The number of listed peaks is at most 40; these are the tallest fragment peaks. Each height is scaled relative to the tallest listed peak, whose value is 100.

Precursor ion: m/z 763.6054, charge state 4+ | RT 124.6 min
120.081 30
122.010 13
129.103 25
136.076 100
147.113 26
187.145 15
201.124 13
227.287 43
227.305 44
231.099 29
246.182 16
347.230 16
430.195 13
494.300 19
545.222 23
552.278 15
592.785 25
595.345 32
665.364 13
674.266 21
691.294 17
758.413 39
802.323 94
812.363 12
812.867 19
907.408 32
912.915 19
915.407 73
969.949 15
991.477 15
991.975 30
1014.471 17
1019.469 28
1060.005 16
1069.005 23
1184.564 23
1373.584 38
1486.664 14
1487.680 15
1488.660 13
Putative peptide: KADN(deam)DEQIVTLAEHLSTDYC(mmts)YTFTVK, probability 90%
Formula: C133H203N31O47S2; Calculated mass: 3050.3889 Da; Mass error: +1.2 ppm; Bond coverage: 17 of 25
Fragment matches: Imm-F 120.081; y1-H2O 129.103; Imm-Y 136.076; y1 147.113; internal-VT 201.124; y2 246.182; y3 347.230; b4 430.195; y4 494.300; b5 545.222; y5 595.345; b6 674.266; y6 758.413; b7 802.323; y13++ 812.363; y13++ 13C 812.867; y7 907.408; b8 915.407; b18++ 991.477; b18++ 13C 991.975; b9 1014.471; y17++ 1019.469; y18-H2O++ 1060.005; y18++ 1069.005; y11 1373.584; y12 1486.664; y12 13C 1487.680

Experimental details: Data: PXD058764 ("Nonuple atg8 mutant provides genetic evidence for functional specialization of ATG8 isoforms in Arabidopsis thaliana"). The sample derives from Arabidopsis thaliana. Digestion protease: trypsin. Instrument = Orbitrap Exploris 480; fragmentation = HCD.